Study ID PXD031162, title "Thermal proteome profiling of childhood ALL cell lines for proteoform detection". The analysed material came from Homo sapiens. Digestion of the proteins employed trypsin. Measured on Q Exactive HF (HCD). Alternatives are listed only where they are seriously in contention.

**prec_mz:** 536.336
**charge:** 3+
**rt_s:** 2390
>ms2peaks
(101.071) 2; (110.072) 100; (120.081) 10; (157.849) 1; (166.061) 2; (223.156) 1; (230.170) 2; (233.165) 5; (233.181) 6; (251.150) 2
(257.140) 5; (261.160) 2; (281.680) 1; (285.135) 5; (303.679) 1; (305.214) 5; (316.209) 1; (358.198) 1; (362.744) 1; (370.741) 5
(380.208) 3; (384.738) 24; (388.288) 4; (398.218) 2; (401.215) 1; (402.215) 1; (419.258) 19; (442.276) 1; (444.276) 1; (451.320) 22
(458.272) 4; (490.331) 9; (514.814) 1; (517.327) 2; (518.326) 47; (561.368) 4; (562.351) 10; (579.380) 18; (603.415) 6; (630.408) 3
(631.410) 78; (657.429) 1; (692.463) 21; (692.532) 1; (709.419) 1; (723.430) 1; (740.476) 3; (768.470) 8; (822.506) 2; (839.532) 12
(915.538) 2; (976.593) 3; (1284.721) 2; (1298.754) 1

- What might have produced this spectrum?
  [+304.2071]-NVLHFLQK[+304.2071]
Est. probability: 99%

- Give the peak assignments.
    110.07 imm(H)
  631.41 b3
  518.33 b2
  384.74 b4++
  451.32 y1
  692.46 y3
  419.26 b1
  579.38 y2
  839.53 y4
  120.08 imm(F)
  562.35 y2-NH3
  490.33 a2
  768.47 b4
  603.42 a3
  285.14 int. HF
  257.14 int. HF-CO
  233.17 int. FL-CO
  305.21 tag ion
  458.27 b5++
  561.37 y2-H2O
  976.59 y5
  740.48 a4
  398.22 int. LHF
  915.54 b5
  101.07 imm(Q)
  251.15 int. LH
  822.51 y4-NH3
  261.16 int. FL
  223.16 int. LH-CO
  281.68 y2-NH3++
  514.81 b6++

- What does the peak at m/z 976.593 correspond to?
  m/z 976.593 represents y5, namely the last 5 residues (HFLQK), charge 1+.